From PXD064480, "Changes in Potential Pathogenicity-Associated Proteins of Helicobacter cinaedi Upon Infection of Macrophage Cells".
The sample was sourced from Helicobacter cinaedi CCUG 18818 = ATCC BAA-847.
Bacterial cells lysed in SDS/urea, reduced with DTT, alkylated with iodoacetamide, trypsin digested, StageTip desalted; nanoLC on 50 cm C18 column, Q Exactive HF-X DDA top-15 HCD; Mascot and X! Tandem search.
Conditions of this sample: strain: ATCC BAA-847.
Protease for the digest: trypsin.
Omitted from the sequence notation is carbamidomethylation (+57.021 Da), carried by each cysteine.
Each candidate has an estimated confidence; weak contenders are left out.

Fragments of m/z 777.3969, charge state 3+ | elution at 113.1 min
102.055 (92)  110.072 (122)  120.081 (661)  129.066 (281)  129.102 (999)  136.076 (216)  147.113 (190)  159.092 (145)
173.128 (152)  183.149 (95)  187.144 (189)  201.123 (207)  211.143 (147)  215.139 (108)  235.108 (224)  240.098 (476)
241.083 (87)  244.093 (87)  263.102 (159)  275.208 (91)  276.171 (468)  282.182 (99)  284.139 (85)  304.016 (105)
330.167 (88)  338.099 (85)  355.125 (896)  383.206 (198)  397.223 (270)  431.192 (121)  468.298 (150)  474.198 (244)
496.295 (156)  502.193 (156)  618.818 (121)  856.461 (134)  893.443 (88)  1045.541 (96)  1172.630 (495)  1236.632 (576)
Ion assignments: 147.113: y1, 275.208: y2, 893.443: y7, 1236.632: y10, 618.818: y10++, 856.461: y14++, 129.102: y1-H2O, 1172.630: y10-CH4SO, 240.098: b2-H2O, 241.083: b2-NH3, 355.125: b3-H2O, 502.193: b4-H2O, 102.055: a1, 120.081: immonium F
Candidate sequences:
- EQDFVSIFKPFVDM(+15.99)NELKK [fairly confident, 90%]
Calculated mass: 2329.1664 Da; Precursor error: +1.1 ppm; Cleavages seen: 5 of 18; Source protein: Chaperone protein ClpB (clpA, A0AAI8MLV8); Protein's organism: Helicobacter cinaedi; Precursor neutral mass: 2329.169 Da